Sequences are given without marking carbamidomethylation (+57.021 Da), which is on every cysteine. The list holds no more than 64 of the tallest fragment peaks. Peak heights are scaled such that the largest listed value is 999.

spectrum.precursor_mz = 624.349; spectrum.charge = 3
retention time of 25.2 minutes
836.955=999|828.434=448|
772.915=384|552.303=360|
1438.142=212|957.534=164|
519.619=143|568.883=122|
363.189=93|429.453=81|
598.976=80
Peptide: VVQADEENRKLILSEK
ID confidence: 0.60
Close rivals: none close
Assignments: 363.189 is y3, 772.915 is y13^2, 828.434 is y14-NH3^2, 836.955 is y14^2

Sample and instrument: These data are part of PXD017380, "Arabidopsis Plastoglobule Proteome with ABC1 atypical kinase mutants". Organism of origin: Arabidopsis thaliana. The sample: strain: Col-0; time: 2.5 weeks growth; medium: soil, 16 hour photoperiod. For digestion, trypsin was used. Measured on Q Exactive.